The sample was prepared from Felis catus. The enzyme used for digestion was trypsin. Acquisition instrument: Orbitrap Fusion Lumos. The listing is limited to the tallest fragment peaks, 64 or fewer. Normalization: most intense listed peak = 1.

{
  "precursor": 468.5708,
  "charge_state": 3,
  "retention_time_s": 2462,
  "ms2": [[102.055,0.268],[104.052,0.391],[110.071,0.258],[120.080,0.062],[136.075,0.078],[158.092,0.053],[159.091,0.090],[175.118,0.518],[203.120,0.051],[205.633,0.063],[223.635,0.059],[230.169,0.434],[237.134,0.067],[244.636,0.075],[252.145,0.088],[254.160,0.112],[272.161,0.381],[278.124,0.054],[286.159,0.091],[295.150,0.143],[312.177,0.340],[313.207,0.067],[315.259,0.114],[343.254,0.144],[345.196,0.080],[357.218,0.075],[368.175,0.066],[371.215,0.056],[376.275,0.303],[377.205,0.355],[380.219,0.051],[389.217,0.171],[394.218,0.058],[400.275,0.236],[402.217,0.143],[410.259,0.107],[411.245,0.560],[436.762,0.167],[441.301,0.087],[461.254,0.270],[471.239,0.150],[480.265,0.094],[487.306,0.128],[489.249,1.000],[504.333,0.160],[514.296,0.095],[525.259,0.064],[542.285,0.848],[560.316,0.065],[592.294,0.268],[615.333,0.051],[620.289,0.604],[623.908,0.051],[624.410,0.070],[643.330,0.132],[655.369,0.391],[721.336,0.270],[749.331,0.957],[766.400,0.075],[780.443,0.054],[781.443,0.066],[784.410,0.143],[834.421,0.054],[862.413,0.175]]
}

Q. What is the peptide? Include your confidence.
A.
#1 (+229.16)-DGSMELMVHR (confidence 99%)

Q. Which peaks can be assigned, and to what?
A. 102.055 = E immonium; 104.052 = M immonium; 110.071 = H immonium; 158.092 = y1-NH3; 175.118 = y1; 230.169 = intact tag; 237.134 = int. VH; 295.150 = y2-NH3; 312.177 = y2; 345.196 = b1; 368.175 = int. MVH; 394.218 = y3-NH3; 402.217 = b2; 411.245 = y3; 461.254 = a3; 471.239 = b3-H2O; 489.249 = b3; 525.259 = y4-NH3; 542.285 = y4; 592.294 = a4; 620.289 = b4; 655.369 = y5; 721.336 = a5; 749.331 = b5; 766.400 = y6-H2O; 784.410 = y6; 834.421 = a6; 862.413 = b6

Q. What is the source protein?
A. Lysosomal alpha-mannosidase (MAN2B1, O46432), residues 804 to 813.